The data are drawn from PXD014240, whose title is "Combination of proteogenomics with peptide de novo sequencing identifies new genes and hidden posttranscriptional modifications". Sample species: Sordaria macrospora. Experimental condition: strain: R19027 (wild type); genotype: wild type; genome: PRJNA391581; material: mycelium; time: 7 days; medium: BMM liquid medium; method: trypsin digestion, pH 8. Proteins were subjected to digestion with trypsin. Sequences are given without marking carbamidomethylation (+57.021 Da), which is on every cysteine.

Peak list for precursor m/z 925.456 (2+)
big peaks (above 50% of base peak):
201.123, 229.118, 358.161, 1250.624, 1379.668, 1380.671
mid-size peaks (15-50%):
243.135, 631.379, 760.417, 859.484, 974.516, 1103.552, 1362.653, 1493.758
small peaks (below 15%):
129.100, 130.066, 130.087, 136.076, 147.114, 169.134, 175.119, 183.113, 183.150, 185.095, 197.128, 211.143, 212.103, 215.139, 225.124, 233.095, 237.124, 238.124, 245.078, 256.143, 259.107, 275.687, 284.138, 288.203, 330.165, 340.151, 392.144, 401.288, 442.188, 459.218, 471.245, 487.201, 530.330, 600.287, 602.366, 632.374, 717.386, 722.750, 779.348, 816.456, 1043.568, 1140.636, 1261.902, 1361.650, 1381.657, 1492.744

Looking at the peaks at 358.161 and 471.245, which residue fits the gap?
The gap is 113.084, which matches leucine or isoleucine (L/I), residue mass 113.084.

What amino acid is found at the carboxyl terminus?
Arginine, R.

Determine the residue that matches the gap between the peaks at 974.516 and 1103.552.
Gap 129.036: glutamate (E), residue mass 129.043.

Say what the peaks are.
175.119: y1 +R
288.203: y2 +I
401.288: y3 +I
530.330: y4 +E
631.379: y5 +T
760.417: y6 +E
859.484: y7 +V
974.516: y8 +D
1103.552: y9 +E
1250.624: y10 +F
1379.668: y11 +E
1492.744: y12 +I
229.118: b2 +DL
358.161: b3 +E
471.245: b4 +I
600.287: b5 +E
1361.650: y11-H2O
1362.653: y11-NH3
340.151: b3-H2O
201.123: a2
330.165: a3
215.139: int. LE-CO
225.124: int. LE-H2O
243.135: int. LE
245.078: int. ED
392.144: int. FED
1380.671: y11 isotope

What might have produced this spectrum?
DLEIEFEDVETEIIR
Confidence: high, 99%
Other contenders: none

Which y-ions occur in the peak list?
y1, y2, y3, y4, y5, y6, y7, y8, y9, y10, y11 and y12.

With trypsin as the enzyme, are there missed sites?
None were missed.

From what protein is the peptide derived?
Nap family protein (SMACR_02618, A0A8S9A0E1), residues 16 to 30.